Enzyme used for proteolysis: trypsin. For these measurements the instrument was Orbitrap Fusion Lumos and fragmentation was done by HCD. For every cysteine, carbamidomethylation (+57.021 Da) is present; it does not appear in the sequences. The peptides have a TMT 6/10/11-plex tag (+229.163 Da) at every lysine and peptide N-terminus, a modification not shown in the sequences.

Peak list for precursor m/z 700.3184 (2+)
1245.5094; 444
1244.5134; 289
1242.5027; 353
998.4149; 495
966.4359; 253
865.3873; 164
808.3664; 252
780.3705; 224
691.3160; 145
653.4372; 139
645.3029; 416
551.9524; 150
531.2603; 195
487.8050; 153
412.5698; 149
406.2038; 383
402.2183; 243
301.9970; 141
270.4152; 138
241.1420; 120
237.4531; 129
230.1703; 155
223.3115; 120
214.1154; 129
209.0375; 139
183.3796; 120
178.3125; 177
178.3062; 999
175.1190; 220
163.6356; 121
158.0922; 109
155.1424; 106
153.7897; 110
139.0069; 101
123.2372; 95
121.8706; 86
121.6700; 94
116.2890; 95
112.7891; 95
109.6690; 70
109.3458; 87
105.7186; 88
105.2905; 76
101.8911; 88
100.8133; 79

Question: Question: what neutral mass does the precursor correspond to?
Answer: Subtract 1.00728 from the m/z and multiply the result by 2: 1398.622 Da.

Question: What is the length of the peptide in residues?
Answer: Residues: 11.

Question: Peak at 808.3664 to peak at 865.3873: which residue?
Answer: The gap comes to 57.0209. The residue that fits is glycine (G), residue mass 57.0215.

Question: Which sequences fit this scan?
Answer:
1. GDENYGEGSSR | almost certain

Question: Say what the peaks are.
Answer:
- y1-NH3, 158.0922
- y1, 175.1190
- cleaved tag, 230.1703
- b2, 402.2183
- y4, 406.2038
- b3, 531.2603
- b4, 645.3029
- parent-H2O++, 691.3160
- a5, 780.3705
- b5, 808.3664
- b6, 865.3873
- y9, 998.4149

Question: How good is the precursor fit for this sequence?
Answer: The theoretical value, m/z 700.3180, yields a relative error of +0.6 ppm.

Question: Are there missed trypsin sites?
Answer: Zero.

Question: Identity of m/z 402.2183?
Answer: The identity of the m/z 402.2183 peak is b2: the first 2 residues (GD), charge 1+.

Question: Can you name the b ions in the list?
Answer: b2, b3, b4, b5 and b6.